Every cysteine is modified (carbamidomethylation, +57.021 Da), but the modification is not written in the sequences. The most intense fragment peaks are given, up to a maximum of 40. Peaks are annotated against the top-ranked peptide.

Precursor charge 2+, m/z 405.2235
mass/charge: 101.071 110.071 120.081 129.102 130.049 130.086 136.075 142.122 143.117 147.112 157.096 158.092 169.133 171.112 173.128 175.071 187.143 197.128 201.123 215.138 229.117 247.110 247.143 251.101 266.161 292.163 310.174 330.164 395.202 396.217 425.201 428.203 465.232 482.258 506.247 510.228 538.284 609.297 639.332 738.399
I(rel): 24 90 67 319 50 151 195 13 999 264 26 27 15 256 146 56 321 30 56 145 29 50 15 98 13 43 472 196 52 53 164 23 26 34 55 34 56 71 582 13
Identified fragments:
147.112,y(1)
310.174,y(2)
425.201,y(3)
538.284,y(4)
639.332,y(5)
738.399,y(6)
171.112,b(2)
129.102,y(1)-H2O
130.086,y(1)-NH3
292.163,y(2)-H2O
482.258,b(5)-H2O
143.117,a(2)
396.217,p-H2O²⁺
173.128,int(VT-CO)
187.143,int(TL-CO)
197.128,int(TL-H2O)
201.123,int(VT)
215.138,int(TL)
229.117,int(LD)
330.164,int(TLD)
136.075,imm(Y)
Rank 1: AVTLDYK - high, 99%
Modifications: none; Elemental formula: C37H60N8O12; Theoretical neutral mass: 808.4331 Da; Error: -0.8 ppm; Intensity explained: 85%; Cleavages seen: 6 of 6; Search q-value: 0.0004; From protein: BMA-CNX-1, isoform a (bma-cnx-1, A0A0H5SQ26); Order taken from the database: none

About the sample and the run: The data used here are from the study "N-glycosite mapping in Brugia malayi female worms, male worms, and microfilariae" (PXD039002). Biological source: Brugia malayi. Sample details: material: whole worms; time: adult female; treatment: PNGase F deglycosylation in 18O water; extract: total tryptic peptides (no enrichment). For digestion, trypsin was used. Run on Q Exactive, fragmented with HCD.